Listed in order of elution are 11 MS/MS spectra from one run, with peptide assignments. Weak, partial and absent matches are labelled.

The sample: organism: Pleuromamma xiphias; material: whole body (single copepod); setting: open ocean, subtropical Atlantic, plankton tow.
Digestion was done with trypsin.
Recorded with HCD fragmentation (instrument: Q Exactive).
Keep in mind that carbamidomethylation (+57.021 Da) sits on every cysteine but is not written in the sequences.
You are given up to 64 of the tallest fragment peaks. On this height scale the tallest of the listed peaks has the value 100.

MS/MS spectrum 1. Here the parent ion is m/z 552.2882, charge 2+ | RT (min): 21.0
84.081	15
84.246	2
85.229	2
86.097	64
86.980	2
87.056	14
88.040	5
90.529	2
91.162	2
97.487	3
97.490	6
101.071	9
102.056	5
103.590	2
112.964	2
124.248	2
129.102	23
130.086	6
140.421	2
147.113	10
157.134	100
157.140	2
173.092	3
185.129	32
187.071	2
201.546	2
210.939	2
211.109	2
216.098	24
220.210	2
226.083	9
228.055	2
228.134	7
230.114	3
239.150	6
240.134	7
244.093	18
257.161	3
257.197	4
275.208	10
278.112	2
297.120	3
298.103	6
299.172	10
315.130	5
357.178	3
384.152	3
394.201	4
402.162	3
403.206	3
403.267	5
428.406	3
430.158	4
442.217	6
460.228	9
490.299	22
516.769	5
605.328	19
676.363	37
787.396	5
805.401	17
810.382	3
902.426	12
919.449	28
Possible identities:
* ALNEADSQKK: 99%
Modified residues: none; Measured neutral mass: 1102.562 Da
Fragment matches:
157.134: a(2)
86.097: L/I immonium
676.363: y(6)
185.129: b(2)
919.449: y(8)
216.098: int. SQ
129.102: y(1)-H2O
490.299: y(4)
605.328: y(5)
244.093: int. NE
805.401: y(7)
84.081: K-NH3 immonium
87.056: N immonium
902.426: y(8)-NH3
275.208: y(2)
299.172: b(3)
147.113: y(1)
460.228: y(8)^2
101.071: Q immonium
226.083: int. NE-H2O
228.134: int. LN
130.086: y(1)-NH3
787.396: y(7)-H2O
315.130: int. NEA
88.040: D immonium
102.056: E immonium
516.769: y(9)^2
403.267: y(3)
394.201: y(7)-H2O^2
430.158: int. NEAD
257.197: y(2)-H2O
297.120: int. NEA-H2O
402.162: int. ADSQ
257.161: int. QK
403.206: y(7)^2
357.178: int. LNE
187.071: int. AD

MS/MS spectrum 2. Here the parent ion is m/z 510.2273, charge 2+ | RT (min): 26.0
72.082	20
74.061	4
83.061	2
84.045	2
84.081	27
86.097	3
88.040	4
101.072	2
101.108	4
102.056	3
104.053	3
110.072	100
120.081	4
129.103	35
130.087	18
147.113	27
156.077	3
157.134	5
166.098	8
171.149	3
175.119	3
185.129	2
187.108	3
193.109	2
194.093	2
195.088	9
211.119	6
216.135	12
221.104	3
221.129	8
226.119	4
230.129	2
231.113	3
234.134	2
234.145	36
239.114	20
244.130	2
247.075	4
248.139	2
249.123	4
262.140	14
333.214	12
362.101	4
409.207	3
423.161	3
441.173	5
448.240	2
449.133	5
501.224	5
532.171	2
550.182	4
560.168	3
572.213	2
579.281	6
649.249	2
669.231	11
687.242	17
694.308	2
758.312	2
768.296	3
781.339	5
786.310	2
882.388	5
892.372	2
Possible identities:
* HTSDMDVSK: 99%
Modified residues: none; Measured neutral mass: 1018.440 Da
Fragment matches:
110.072: H immonium
234.145: y(2)
129.103: y(1)-H2O
147.113: y(1)
84.081: K-NH3 immonium
239.114: b(2)
72.082: V immonium
130.087: y(1)-NH3
687.242: b(6)
216.135: y(2)-H2O
333.214: y(3)
669.231: b(6)-H2O
211.119: a(2)
579.281: y(5)
449.133: int. SDMD
441.173: b(4)
501.224: prec-H2O^2
882.388: y(8)
781.339: y(7)
362.101: int. DMD
101.108: K immonium
74.061: T immonium
88.040: D immonium
247.075: int. DM
104.053: M immonium
423.161: b(4)-H2O
187.108: int. VS
221.104: b(2)-H2O
768.296: b(7)-H2O
694.308: y(6)
758.312: a(7)
572.213: b(5)
786.310: b(7)
448.240: y(4)

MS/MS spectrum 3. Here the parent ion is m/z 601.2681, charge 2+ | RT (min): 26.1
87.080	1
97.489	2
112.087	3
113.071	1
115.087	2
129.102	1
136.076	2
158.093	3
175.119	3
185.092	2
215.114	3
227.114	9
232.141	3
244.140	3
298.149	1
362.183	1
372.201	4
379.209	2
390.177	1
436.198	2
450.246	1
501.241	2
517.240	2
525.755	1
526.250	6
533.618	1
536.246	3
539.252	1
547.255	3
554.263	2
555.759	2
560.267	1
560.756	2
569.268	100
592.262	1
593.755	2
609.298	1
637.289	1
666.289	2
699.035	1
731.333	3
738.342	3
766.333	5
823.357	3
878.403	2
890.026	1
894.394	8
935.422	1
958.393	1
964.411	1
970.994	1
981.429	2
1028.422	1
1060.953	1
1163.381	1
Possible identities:
* SRYETEGM(ox)GR: 99%
Modified residues: oxidation on M8; Measured neutral mass: 1200.522 Da
Fragment matches:
569.268: prec-CH4SO^2
227.114: b(2)-NH3
894.394: y(8)-CH4SO
766.333: b(6)
372.201: y(4)-CH4SO
158.093: y(1)-NH3
244.140: b(2)
112.087: R-NH3 immonium
175.119: y(1)
536.246: b(4)
731.333: y(7)-CH4SO
232.141: y(2)
823.357: b(7)
215.114: y(2)-NH3
738.342: a(6)
666.289: y(6)
379.209: a(3)
501.241: y(5)-CH4SO
136.076: Y immonium
436.198: y(4)
592.262: prec-H2O^2
958.393: y(8)
609.298: a(5)
390.177: b(3)-NH3
637.289: b(5)

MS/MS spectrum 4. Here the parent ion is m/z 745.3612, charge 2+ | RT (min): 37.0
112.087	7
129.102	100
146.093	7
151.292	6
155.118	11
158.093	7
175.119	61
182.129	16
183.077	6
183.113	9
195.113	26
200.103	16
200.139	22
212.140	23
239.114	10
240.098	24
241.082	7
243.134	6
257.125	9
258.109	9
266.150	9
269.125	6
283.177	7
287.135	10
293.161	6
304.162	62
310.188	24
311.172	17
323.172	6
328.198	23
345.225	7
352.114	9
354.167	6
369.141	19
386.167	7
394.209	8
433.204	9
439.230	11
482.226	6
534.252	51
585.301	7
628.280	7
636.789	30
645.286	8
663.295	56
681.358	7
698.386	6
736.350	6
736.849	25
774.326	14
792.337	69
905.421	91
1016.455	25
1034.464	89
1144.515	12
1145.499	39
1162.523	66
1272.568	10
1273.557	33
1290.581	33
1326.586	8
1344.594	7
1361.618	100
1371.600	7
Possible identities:
* KAQQELEETEER: 99%
Modified residues: none; Measured neutral mass: 1488.708 Da
Fragment matches:
1361.618: y(11)
905.421: y(7)
1034.464: y(8)
792.337: y(6)
1162.523: y(9)
304.162: y(2)
175.119: y(1)
663.295: y(5)
534.252: y(4)
1145.499: y(9)-NH3
1290.581: y(10)
1273.557: y(10)-NH3
636.789: y(10)-H2O^2
1016.455: y(8)-H2O
736.849: prec-NH3^2
240.098: int. QE-H2O
310.188: b(3)-H2O
328.198: b(3)
200.139: b(2)
311.172: b(3)-NH3
182.129: b(2)-H2O
200.103: int. AQ
774.326: y(6)-H2O
1144.515: y(9)-H2O
439.230: b(4)-NH3
1272.568: y(10)-H2O
287.135: y(2)-NH3
433.204: y(3)
183.113: b(2)-NH3
257.125: int. QQ
258.109: int. QE
645.286: y(5)-H2O
158.093: y(1)-NH3
386.167: int. QQE
681.358: b(6)-NH3
1344.594: y(11)-NH3
112.087: R-NH3 immonium
585.301: b(5)
736.350: prec-H2O^2
243.134: int. EL
698.386: b(6)

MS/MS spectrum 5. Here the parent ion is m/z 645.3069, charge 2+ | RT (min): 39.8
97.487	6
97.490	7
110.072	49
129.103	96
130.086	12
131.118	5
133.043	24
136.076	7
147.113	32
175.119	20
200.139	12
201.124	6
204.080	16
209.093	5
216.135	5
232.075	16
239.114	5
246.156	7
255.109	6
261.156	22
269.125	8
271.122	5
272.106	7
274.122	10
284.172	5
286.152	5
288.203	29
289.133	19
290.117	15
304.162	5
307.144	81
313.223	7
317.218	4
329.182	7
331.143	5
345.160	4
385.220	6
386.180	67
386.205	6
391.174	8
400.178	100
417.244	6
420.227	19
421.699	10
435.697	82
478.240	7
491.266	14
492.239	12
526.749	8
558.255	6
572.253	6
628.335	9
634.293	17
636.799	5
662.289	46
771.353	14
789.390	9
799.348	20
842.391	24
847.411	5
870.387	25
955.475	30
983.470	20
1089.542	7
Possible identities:
* ERDNFHALCK: 99%
Modified residues: only the fixed ones; Measured neutral mass: 1288.599 Da
Fragment matches:
400.178: b(6)^2
129.103: y(1)-H2O
435.697: b(7)^2
307.144: y(2)
386.180: int. RDN
110.072: H immonium
662.289: b(5)
147.113: y(1)
955.475: a(8)
870.387: b(7)
842.391: a(7)
133.043: C(cam) immonium
983.470: b(8)
799.348: b(6)
420.227: y(3)
289.133: y(2)-H2O
634.293: a(5)
290.117: y(2)-NH3
491.266: y(4)
771.353: a(6)
492.239: b(8)^2
130.086: y(1)-NH3
274.122: int. LC
391.174: b(6)-H2O^2
269.125: b(2)-NH3
572.253: b(9)^2
286.152: b(2)
636.799: prec-NH3^2
345.160: int. ALC

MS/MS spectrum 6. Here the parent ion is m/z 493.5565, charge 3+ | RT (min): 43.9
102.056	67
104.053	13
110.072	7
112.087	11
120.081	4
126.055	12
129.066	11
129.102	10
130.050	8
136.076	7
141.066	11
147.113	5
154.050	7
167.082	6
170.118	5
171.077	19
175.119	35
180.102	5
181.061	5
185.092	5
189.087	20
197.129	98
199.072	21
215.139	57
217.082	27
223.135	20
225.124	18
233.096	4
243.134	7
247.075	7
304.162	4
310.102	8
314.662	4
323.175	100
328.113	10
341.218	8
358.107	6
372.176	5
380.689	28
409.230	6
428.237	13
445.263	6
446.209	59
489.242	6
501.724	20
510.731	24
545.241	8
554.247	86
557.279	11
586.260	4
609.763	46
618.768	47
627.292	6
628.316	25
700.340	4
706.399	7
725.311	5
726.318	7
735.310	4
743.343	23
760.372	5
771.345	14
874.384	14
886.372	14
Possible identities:
* ELESEMDAENRR: 99%
Modified residues: none; Measured neutral mass: 1477.648 Da
Fragment matches:
323.175: y(5)^2
554.247: y(9)^2
102.056: a(1)
446.209: y(7)^2
215.139: a(2)
618.768: y(10)^2
609.763: y(10)-H2O^2
175.119: y(1)
380.689: y(6)^2
217.082: int. ES
628.316: y(5)-NH3
510.731: y(8)^2
743.343: y(6)-NH3
199.072: int. ES-H2O
501.724: y(8)-H2O^2
223.135: y(3)^2
189.087: int. ES-CO
225.124: b(2)-H2O
874.384: y(7)-NH3
104.053: M immonium
428.237: y(3)-NH3
557.279: y(4)-NH3
112.087: R-NH3 immonium
545.241: y(9)-H2O^2
243.134: b(2)
247.075: int. MD
445.263: y(3)
372.176: b(3)
760.372: y(6)
314.662: y(5)-NH3^2

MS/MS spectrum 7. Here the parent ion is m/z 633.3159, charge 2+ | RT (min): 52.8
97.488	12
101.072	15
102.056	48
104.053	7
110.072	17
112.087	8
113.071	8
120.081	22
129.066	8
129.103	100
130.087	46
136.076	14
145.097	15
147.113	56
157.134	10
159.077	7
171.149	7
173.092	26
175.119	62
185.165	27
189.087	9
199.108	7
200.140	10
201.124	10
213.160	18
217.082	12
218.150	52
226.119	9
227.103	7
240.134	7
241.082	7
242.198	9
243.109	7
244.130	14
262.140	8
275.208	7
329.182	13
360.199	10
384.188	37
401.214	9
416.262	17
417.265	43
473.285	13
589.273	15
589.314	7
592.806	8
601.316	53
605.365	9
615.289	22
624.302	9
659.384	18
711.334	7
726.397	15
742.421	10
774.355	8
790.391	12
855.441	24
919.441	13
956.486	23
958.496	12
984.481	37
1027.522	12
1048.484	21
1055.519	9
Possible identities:
* RIM(ox)LMEEEAK: 70%
* RIMLM(ox)EEEAK: 20%
Measured neutral mass: 1264.617 Da
Fragment matches, assuming the first:
129.103: y(1)-H2O
147.113: y(1)
601.316: prec-CH4SO^2
218.150: y(2)
102.056: E immonium
130.087: y(1)-NH3
984.481: b(8)-CH4SO
855.441: b(7)-CH4SO
1048.484: b(8)
726.397: b(6)-CH4SO
329.182: y(3)-H2O
919.441: b(7)
790.391: b(6)
200.140: y(2)-H2O
201.124: y(2)-NH3
1055.519: b(9)-CH4SO
624.302: prec-H2O^2
242.198: a(2)
112.087: R-NH3 immonium
104.053: M immonium

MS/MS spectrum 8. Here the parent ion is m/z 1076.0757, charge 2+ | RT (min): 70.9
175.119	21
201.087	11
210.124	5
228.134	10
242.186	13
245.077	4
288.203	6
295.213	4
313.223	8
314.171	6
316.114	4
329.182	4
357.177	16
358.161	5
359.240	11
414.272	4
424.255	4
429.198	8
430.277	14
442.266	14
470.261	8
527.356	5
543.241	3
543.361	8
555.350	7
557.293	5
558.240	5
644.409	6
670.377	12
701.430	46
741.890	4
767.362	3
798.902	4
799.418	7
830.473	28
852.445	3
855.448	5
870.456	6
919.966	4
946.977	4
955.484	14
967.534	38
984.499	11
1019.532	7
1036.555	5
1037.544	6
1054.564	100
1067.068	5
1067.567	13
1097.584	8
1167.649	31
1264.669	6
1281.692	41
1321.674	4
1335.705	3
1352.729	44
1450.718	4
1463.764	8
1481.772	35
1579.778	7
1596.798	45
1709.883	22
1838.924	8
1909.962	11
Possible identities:
* LKAELEESNIGHEGTLAALR: 98%
Modified residues: none; Measured neutral mass: 2150.137 Da
Fragment matches:
701.430: y(7)
1596.798: y(15)
967.534: y(9)
830.473: y(8)
1709.883: y(16)
175.119: y(1)
442.266: b(4)
955.484: y(18)^2
430.277: y(4)
242.186: b(2)
1067.567: prec-NH3^2
201.087: int. AE
359.240: y(3)
1909.962: y(18)
228.134: int. NI
313.223: b(3)
1838.924: y(17)
543.361: y(5)
555.350: b(5)
1019.532: y(19)^2
1579.778: y(15)-NH3
288.203: y(2)
314.171: int. AEL
644.409: y(6)
1067.068: prec-H2O^2
855.448: y(16)^2
527.356: a(5)
1450.718: b(13)
295.213: b(3)-H2O
919.966: y(17)^2
1321.674: b(12)
329.182: int. KAE
414.272: a(4)
946.977: y(18)-NH3^2
798.902: y(15)^2
424.255: b(4)-H2O

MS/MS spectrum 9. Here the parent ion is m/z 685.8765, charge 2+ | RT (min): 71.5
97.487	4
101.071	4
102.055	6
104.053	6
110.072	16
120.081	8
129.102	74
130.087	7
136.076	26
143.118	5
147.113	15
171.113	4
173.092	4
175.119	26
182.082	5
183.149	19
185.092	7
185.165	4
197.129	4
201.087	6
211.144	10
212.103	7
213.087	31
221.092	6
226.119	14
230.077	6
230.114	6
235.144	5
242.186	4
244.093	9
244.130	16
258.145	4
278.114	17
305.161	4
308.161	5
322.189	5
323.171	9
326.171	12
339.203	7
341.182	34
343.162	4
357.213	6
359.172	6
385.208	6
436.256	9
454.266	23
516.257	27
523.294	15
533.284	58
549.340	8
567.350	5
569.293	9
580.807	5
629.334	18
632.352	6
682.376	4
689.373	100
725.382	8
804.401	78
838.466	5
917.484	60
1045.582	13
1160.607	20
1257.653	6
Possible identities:
* LPDKIDGVPNFR: 99%
Modified residues: none; Measured neutral mass: 1369.738 Da
Fragment matches:
689.373: y(6)
804.401: y(7)
917.484: y(8)
533.284: y(4)
341.182: int. PDK
213.087: int. PD
516.257: y(4)-NH3
175.119: y(1)
454.266: b(4)
1160.607: y(10)
183.149: a(2)
629.334: y(11)^2
244.130: int. DK
523.294: y(9)^2
1045.582: y(9)
326.171: b(3)
211.144: b(2)
436.256: b(4)-H2O
569.293: int. PDKID
120.081: F immonium
549.340: b(5)-H2O
212.103: int. PN
185.092: int. PD-CO
632.352: y(5)
359.172: int. PNF
1257.653: y(11)
357.213: int. DKI
385.208: int. IDGV
322.189: y(2)
580.807: y(10)^2
838.466: b(8)
567.350: b(5)
308.161: b(3)-H2O
682.376: b(6)
305.161: y(2)-NH3
197.129: int. VP
242.186: int. KI

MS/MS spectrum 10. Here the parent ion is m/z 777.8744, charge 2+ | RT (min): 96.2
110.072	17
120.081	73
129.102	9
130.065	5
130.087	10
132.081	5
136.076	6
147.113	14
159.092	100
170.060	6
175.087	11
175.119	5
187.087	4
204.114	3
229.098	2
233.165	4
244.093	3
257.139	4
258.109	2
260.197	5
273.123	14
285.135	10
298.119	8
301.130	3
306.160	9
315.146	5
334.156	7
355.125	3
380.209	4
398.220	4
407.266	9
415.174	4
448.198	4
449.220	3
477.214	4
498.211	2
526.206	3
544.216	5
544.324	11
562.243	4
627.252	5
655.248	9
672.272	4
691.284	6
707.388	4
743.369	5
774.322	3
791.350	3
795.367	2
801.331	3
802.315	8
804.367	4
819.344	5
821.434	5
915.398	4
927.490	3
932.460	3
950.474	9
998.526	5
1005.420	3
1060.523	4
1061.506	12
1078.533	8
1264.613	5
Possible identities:
* (ac)-TFWQENYHFIK: 99%
Modified residues: acetylation on the N-terminus; Measured neutral mass: 1553.734 Da
Fragment matches:
159.092: W immonium
120.081: F immonium
110.072: H immonium
147.113: y(1)
273.123: b(2)-H2O
1061.506: y(8)-NH3
544.324: y(4)
130.087: y(1)-NH3
285.135: int. HF
950.474: y(7)
129.102: y(1)-H2O
306.160: int. FW-CO
407.266: y(3)
1078.533: y(8)
334.156: int. FW
136.076: Y immonium
315.146: int. WQ
260.197: y(2)
1264.613: y(9)
821.434: y(6)
544.216: int. ENYH
1060.523: y(8)-H2O
398.220: int. HFI
415.174: int. NYH
448.198: int. YHF
707.388: y(5)
562.243: int. NYHF
257.139: int. HF-CO
477.214: b(3)
449.220: a(3)
932.460: y(7)-H2O
244.093: int. EN
301.130: int. YH
258.109: int. QE

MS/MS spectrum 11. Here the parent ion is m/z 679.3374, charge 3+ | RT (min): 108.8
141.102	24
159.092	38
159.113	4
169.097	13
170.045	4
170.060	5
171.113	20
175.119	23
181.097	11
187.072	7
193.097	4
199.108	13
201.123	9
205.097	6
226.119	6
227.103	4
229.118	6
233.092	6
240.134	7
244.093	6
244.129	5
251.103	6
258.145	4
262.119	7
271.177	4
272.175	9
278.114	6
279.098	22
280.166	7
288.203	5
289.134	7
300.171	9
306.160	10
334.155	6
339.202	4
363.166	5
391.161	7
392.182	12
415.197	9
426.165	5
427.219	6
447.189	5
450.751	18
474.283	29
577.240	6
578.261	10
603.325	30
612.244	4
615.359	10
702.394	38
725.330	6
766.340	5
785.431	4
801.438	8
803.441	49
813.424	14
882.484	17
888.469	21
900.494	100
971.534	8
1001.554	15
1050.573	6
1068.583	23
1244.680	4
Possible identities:
* YDLWFGGEPAPTVEWLR: 99%
Modified residues: none; Measured neutral mass: 2034.990 Da
Fragment matches:
900.494: y(7)
803.441: y(6)
702.394: y(5)
159.092: W immonium
603.325: y(4)
474.283: y(3)
141.102: int. PA-CO
175.119: y(1)
1068.583: y(9)
279.098: b(2)
171.113: int. PT-CO
450.751: y(7)^2
882.484: y(7)-H2O
199.108: int. PT
169.097: int. PA
392.182: b(3)
181.097: int. PT-H2O
578.261: b(4)
306.160: int. WF-CO
272.175: int. LW-CO
300.171: int. LW
201.123: int. TV
415.197: int. DLW
971.534: y(8)
391.161: int. FGGE
187.072: int. GE
262.119: int. FGG
229.118: int. DL
205.097: int. FG
251.103: a(2)
427.219: int. PTVE
1050.573: y(9)-H2O
725.330: b(5)
244.093: int. GGE
334.155: int. WF
288.203: y(2)
785.431: y(6)-H2O
271.177: y(2)-NH3
227.103: int. EP